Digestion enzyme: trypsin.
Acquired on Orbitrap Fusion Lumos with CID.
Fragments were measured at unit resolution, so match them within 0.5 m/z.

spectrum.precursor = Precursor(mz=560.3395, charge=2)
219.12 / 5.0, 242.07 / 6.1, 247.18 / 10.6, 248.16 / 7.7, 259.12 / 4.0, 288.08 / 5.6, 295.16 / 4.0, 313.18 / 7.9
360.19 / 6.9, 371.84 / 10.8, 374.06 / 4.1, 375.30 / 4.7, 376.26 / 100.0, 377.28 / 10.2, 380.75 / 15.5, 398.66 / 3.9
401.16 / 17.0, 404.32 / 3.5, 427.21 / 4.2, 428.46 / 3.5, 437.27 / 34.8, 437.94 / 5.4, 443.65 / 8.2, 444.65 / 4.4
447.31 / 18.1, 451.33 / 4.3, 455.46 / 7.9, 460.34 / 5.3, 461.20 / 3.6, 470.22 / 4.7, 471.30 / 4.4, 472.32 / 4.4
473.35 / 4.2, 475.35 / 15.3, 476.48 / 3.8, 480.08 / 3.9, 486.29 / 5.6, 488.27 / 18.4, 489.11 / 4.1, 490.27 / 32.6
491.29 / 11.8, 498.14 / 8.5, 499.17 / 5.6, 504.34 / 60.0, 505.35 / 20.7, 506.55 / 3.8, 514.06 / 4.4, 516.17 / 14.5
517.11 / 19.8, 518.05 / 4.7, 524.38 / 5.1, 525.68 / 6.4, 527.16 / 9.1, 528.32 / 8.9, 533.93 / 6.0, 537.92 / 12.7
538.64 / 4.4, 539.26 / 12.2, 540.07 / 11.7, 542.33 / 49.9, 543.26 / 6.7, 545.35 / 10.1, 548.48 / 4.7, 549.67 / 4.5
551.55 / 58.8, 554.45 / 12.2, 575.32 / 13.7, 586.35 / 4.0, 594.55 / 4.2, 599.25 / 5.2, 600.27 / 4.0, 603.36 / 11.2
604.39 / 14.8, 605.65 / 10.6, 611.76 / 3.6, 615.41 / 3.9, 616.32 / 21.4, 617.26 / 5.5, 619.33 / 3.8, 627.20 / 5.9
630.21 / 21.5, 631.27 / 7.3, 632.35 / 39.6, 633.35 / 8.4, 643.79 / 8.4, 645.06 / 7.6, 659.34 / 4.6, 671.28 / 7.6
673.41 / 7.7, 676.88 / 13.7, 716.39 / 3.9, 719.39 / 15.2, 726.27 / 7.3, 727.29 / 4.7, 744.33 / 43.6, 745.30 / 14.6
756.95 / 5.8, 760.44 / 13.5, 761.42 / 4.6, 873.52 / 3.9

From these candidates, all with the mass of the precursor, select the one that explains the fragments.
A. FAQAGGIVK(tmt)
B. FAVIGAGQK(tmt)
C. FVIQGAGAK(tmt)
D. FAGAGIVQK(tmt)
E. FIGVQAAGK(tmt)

FVIQGAGAK(tmt), option C. b and y ions matched: 6 for A, 8 for B, 17 for C, 10 for D and 7 for E.

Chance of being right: 99%
Fragment assignments: 376.26 (y_1), 504.34 (y_3), 551.55 (parent-H2O++), 744.33 (b_8), 632.35 (y_5), 437.27 (y_7++), 616.32 (b_6), 505.35 (y_3 iso1), 488.27 (b_4), 447.31 (y_2), 380.75 (y_6++), 745.30 (b_8 iso1), 575.32 (y_4), 760.44 (y_6), 247.18 (b_2), 377.28 (y_1 iso1), 545.35 (b_5), 633.35 (y_5 iso1), 673.41 (b_7), 360.19 (b_3), 486.29 (y_3-H2O), 617.26 (b_6 iso1), 219.12 (a_2), 470.22 (b_4-H2O), 761.42 (y_6 iso1), 489.11 (b_4 iso1), 873.52 (y_7)